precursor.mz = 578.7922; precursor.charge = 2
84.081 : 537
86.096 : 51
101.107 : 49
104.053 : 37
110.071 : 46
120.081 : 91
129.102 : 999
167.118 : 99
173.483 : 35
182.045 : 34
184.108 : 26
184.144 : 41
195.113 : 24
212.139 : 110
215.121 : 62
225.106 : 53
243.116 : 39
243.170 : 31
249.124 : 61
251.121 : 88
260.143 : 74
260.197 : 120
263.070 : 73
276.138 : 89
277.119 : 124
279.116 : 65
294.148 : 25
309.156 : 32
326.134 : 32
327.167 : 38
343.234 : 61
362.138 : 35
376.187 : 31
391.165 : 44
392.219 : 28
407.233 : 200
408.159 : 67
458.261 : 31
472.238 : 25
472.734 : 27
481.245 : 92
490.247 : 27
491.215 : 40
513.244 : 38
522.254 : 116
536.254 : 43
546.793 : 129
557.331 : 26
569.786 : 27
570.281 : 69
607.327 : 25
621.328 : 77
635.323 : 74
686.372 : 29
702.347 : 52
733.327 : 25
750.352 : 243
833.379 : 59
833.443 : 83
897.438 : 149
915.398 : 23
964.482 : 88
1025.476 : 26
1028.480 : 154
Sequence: KMFEVDM(+15.99)KI
Certainty: 99%
Explained intensity: 53%; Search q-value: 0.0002; Protein: Poly(A) polymerase alpha (PAPOLA, P51003); Position in protein: 475-483; Taxon: Homo sapiens; Neutral mass: 1155.570 Da
Explained peaks:
84.081 : 537 [immonium K-NH3]
86.096 : 51 [immonium L/I]
101.107 : 49 [a1+]
104.053 : 37 [immonium M]
110.071 : 46 [?]
120.081 : 91 [immonium F]
129.102 : 999 [?]
167.118 : 99 [?]
173.483 : 35 [?]
182.045 : 34 [?]
184.108 : 26 [?]
184.144 : 41 [?]
195.113 : 24 [?]
212.139 : 110 [?]
215.121 : 62 [?]
225.106 : 53 [?]
243.116 : 39 [b2-NH3+]
243.170 : 31 [y2-NH3+]
249.124 : 61 [?]
251.121 : 88 [?]
260.143 : 74 [b2+]
260.197 : 120 [y2+]
263.070 : 73 [?]
276.138 : 89 [?]
277.119 : 124 [?]
279.116 : 65 [?]
294.148 : 25 [?]
309.156 : 32 [b5-H2O++]
326.134 : 32 [?]
327.167 : 38 [?]
343.234 : 61 [y3-CH4SO+]
362.138 : 35 [VDM(+15.99) internal]
376.187 : 31 [FEV internal]
391.165 : 44 [DM(+15.99)K internal]
392.219 : 28 [?]
407.233 : 200 [y3+]
408.159 : 67 [MFE internal]
458.261 : 31 [y4-CH4SO+]
472.238 : 25 [?]
472.734 : 27 [?]
481.245 : 92 [?]
490.247 : 27 [?]
491.215 : 40 [FEVD internal]
513.244 : 38 [b8++]
522.254 : 116 [?]
536.254 : 43 [b4+]
546.793 : 129 [p-CH4SO++]
557.331 : 26 [y5-CH4SO+]
569.786 : 27 [p-H2O++]
570.281 : 69 [p-NH3++]
607.327 : 25 [a5+]
621.328 : 77 [y5+]
635.323 : 74 [b5+]
686.372 : 29 [y6-CH4SO+]
702.347 : 52 [?]
733.327 : 25 [b6-NH3+]
750.352 : 243 [b6+]
833.379 : 59 [?]
833.443 : 83 [y7-CH4SO+]
897.438 : 149 [y7+]
915.398 : 23 [?]
964.482 : 88 [y8-CH4SO+]
1025.476 : 26 [b8+]
1028.480 : 154 [y8+]

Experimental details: Sample source (organism): Homo sapiens. Sample conditions: run type: fraction series; strain: SK-N-MC expressing HLA-A*02:01; material: cells; health: Ewing sarcoma; treatment: interferon gamma; dose: 100 IU/mL; time: 24 h; extract: HLA class I peptides (bb7.2 immunoprecipitation); fraction: 5. Enzyme: none (no digestion step). Tandem mass spectra were obtained on Orbitrap Fusion by means of HCD fragmentation.